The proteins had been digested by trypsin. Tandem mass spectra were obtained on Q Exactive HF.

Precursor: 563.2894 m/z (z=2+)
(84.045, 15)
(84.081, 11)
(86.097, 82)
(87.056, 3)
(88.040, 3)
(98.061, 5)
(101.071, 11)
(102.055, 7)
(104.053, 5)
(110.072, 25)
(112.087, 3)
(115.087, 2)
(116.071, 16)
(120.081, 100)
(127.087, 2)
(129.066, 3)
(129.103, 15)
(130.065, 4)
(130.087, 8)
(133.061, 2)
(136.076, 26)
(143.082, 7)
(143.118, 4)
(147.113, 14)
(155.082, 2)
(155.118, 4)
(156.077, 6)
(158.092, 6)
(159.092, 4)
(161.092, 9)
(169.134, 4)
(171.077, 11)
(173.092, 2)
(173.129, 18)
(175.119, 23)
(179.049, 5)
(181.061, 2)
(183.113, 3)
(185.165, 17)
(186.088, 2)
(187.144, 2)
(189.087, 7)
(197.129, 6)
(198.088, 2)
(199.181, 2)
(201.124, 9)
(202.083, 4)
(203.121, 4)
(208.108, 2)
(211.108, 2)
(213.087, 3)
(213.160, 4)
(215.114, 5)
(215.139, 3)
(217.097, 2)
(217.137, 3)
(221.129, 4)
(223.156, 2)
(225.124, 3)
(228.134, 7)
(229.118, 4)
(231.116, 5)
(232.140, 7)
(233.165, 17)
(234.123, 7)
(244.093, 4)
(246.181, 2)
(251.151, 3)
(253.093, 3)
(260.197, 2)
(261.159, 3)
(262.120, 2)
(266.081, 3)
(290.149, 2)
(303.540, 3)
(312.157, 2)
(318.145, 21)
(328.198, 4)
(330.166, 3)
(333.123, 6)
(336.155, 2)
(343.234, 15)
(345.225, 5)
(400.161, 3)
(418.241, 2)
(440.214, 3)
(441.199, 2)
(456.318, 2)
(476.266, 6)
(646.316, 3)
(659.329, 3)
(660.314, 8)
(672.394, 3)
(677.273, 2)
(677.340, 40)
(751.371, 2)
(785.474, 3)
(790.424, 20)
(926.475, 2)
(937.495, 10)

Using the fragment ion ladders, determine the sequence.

Precursor m/z 563.2894 at 2+ works out to 1124.564 Da neutral mass.

y series, read from the C-terminus, starting from water plus a proton (19.018):
y1 175.119: +156.101 = R
y2 232.140: +57.021 = G
y3 345.225: +113.085 = L/I
y4 476.266: +131.041 = M
y6 677.340: +201.074 = perhaps N + S (order unknown)
y7 790.424: +113.084 = L/I
y8 937.495: +147.071 = F
Delta (MH+ - last y): 188.08 = perhaps G + M, or S + T (order unknown)

With a proton (1.007) as the starting point, the b ladder from the N-terminus reads:
b2 189.087: +188.080 = perhaps G + M, or S + T (order unknown)
b3 336.155: +147.068 = F

Combined: [gap 188.080]FL[gap 201.074]MLGR. These steps give only the mass of each gap. L is written for L/I.

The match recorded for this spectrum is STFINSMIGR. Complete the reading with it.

ST weighs 188.080, for the gap of 188.080.
NS weighs 201.075, for the gap of 201.074.
Peptide mass: 1124.565 Da (calculated).

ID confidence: 99%
Assignments:
86.10	Imm-L/I
87.06	Imm-N
104.05	Imm-M
112.09	Imm-R-NH3
120.08	Imm-F
158.09	y1-NH3
161.09	a2
171.08	b2-H2O
175.12	y1
189.09	b2
202.08	int(NS)
215.11	y2-NH3
228.13	int(IN)
232.14	y2
233.17	int(FI-CO)
261.16	int(FI)
318.15	b3-H2O
328.20	y3-NH3
330.17	y6-H2O++
333.12	int(NSM)
336.16	b3
345.23	y3
476.27	y4
659.33	y6-H2O
660.31	y6-NH3
677.34	y6
790.42	y7
937.50	y8